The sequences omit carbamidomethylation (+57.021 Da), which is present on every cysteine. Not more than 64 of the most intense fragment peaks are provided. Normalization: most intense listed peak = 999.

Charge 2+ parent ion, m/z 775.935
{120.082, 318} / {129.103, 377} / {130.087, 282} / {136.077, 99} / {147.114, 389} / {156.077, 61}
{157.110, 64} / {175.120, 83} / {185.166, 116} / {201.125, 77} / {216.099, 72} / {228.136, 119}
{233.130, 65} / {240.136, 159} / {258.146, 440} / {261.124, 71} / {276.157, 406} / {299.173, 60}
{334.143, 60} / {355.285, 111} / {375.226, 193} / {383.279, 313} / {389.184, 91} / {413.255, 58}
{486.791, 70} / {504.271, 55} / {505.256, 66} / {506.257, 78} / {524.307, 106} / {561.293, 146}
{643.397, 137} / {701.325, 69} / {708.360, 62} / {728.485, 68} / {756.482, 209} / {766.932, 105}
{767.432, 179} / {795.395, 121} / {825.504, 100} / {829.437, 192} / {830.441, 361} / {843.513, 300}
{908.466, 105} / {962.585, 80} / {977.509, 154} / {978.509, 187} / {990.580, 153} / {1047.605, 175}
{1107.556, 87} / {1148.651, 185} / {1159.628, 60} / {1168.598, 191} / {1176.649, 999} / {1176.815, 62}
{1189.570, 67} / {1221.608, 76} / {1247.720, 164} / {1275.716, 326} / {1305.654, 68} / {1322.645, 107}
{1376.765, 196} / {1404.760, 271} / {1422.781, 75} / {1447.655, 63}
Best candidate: RIIPYLSFGEVEK
Assignment confidence: firm, 99%
Formula: C73H115N17O20
Explained intensity: 74%
Backbone bonds with an ion: 9 of 12
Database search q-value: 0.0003
Specificity: one end was not made by the enzyme
Identified fragments: 147.114: y1, 276.157: y2, 375.226: y3, 504.271: y4, 561.293: y5, 708.360: y6, 795.395: y7, 1168.598: y10, 383.279: b3, 643.397: b5, 756.482: b6, 843.513: b7, 990.580: b8, 1047.605: b9, 524.307: b9++, 1176.649: b10, 1275.716: b11, 1404.760: b12, 129.103: y1-H2O, 130.087: y1-NH3, 258.146: y2-H2O, 1376.765: y12-H2O, 825.504: b7-H2O, 413.255: b7-H2O++, 486.791: b8-H2O++, 1159.628: b10-NH3, 355.285: a3, 728.485: a6, 962.585: a8, 1148.651: a10, 1247.720: a11, 766.932: precursor-H2O++, 767.432: precursor-NH3++, 201.125: LS internal, 233.130: PY-CO internal, 261.124: PY internal, 334.143: FGE internal, 120.082: imm(F), 136.077: imm(Y)

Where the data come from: Digestion was done with trypsin. Mass spectrometer Orbitrap Exploris 480, fragmentation HCD.